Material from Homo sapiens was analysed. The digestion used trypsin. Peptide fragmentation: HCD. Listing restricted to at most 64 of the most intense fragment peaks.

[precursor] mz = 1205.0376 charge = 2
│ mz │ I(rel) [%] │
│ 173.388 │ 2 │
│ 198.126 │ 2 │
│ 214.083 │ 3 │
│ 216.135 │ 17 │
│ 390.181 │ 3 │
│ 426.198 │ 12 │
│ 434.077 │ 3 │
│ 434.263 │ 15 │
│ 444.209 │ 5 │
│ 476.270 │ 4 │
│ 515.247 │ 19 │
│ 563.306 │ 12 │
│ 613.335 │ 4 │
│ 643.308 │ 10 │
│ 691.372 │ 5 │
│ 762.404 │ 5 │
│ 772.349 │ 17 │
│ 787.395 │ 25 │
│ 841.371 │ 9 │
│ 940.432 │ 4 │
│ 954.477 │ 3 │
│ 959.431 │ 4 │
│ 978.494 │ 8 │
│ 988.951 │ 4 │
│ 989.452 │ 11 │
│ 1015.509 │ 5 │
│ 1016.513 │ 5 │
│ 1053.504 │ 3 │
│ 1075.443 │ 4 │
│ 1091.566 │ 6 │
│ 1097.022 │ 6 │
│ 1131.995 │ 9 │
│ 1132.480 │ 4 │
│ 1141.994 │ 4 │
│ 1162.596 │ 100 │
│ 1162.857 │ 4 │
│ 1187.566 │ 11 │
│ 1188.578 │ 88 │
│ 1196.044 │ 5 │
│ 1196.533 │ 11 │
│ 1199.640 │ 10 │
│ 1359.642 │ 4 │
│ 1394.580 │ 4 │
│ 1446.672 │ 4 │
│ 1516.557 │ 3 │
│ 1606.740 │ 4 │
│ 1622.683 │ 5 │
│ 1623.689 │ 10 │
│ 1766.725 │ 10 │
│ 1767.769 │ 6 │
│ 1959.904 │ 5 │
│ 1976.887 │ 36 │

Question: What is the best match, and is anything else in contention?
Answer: GC[Carbamidomethyl]SKPLC[Carbamidomethyl]C[Carbamidomethyl]SC[Carbamidomethyl]ALLDSSHSELK
ID confidence: very high, 99%

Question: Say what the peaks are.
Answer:
- y(4), 476.270
- y(5), 613.335
- y(7), 787.395
- y(16)++, 940.432
- y(17)++, 988.951
- y(9), 1015.509
- y(9) isotope, 1016.513
- b(19)++, 1075.443
- b(20)++, 1131.995
- p-H2O++, 1196.044
- p-NH3++, 1196.533
- y(11), 1199.640
- y(12), 1359.642
- b(12), 1394.580
- y(13), 1446.672
- y(14), 1606.740
- b(14), 1622.683
- y(15), 1766.725
- y(17), 1976.887

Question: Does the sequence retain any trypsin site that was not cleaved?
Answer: It has none.